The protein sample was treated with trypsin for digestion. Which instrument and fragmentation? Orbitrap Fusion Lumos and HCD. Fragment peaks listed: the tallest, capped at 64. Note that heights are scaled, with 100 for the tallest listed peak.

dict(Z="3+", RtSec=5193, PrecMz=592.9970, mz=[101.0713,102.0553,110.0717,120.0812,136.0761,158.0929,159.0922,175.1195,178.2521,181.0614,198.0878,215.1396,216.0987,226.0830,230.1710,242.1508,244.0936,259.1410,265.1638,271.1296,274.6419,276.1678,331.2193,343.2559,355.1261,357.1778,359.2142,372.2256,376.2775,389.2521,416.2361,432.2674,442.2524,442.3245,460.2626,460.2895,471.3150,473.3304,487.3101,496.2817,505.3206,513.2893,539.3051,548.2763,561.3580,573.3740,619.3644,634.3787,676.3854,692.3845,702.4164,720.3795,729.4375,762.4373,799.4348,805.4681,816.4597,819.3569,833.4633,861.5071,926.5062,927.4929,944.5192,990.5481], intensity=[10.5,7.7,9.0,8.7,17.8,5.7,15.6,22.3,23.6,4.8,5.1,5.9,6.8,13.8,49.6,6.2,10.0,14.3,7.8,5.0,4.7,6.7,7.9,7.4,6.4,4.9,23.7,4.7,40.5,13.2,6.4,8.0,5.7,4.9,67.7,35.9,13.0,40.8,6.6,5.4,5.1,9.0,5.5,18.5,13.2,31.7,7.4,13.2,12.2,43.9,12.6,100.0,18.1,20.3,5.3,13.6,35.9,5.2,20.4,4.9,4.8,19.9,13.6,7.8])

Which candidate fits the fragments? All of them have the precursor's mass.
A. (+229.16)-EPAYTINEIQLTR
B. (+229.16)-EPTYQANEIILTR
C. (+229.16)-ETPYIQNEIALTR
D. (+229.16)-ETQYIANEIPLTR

Which one? C, (+229.16)-ETPYIQNEIALTR.

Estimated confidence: firm, 99%
Peak annotations: b4 = 720.38 | b2 = 460.26 | intact tag = 230.17 | a4 = 692.38 | y4 = 460.29 | y7 = 816.46 | y5 = 573.37 | b1 = 359.21 | y1 = 175.12 | b5 = 833.46 | y8-NH3 = 927.49 | Y immonium = 136.08 | y2-NH3 = 259.14 | int(NE-H2O) = 226.08 | a5 = 805.47 | y8 = 944.52 | y3 = 389.25 | y6 = 702.42 | Q immonium = 101.07 | int(NE) = 244.09 | a2 = 432.27 | a1 = 331.22 | E immonium = 102.06 | int(NE-CO) = 216.10 | y2 = 276.17 | int(IQ) = 242.15 | int(LT) = 215.14 | y1-NH3 = 158.09 | b2-H2O = 442.25 | b3-H2O = 539.31 | y7-NH3 = 799.43 | int(NEI) = 357.18 | y8-H2O = 926.51 | y3-NH3 = 372.23